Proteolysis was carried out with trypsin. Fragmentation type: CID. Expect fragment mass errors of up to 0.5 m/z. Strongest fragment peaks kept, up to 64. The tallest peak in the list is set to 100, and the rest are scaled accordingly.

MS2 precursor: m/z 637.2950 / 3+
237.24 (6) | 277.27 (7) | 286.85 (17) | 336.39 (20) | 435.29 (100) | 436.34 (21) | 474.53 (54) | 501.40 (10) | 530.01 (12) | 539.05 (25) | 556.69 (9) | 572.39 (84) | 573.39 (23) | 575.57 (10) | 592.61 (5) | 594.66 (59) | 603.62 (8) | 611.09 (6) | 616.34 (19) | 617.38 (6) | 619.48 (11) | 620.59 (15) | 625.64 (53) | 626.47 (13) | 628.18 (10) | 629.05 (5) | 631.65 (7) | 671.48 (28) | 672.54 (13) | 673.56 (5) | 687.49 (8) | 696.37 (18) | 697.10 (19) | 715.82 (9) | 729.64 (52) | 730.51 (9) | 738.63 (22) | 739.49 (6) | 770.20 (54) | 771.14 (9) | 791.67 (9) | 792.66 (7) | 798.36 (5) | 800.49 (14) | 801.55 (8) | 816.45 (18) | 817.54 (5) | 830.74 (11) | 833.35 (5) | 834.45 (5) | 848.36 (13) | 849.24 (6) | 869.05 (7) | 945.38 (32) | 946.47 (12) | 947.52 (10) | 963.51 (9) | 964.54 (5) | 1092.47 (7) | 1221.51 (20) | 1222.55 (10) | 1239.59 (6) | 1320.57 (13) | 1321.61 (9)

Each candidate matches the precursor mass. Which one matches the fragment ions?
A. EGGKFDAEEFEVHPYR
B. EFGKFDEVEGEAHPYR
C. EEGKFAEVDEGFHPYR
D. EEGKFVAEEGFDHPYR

Choice A (EGGKFDAEEFEVHPYR). Matching the b and y ions to the spectrum gives 17 for A, 6 for B, 6 for C and 10 for D.

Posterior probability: 0.99
Peak identities: 435.29 = y3, 572.39 = y4, 286.85 = y4²⁺, 671.48 = y5, 336.39 = y5²⁺, 800.49 = y6, 474.53 = y7²⁺, 539.05 = y8²⁺, 603.62 = y9²⁺, 696.37 = y11²⁺, 770.20 = y12²⁺, 556.69 = y13³⁺, 575.57 = y14³⁺, 594.66 = y15³⁺, 963.51 = b9, 1239.59 = b11, 620.59 = b11²⁺, 738.63 = b13²⁺, 530.01 = y8-H2O²⁺, 501.40 = b5-H2O, 616.34 = b6-H2O, 816.45 = b8-H2O, 945.38 = b9-H2O, 1092.47 = b10-H2O, 1221.51 = b11-H2O, 1320.57 = b12-H2O, 729.64 = b13-H2O²⁺, 631.65 = parent-H2O³⁺, 436.34 = y3 13C, 573.39 = y4 13C, 672.54 = y5 13C, 801.55 = y6 13C, 817.54 = b8-H2O 13C, 946.47 = b9-H2O 13C, 964.54 = b9 13C, 1222.55 = b11-H2O 13C, 1321.61 = b12-H2O 13C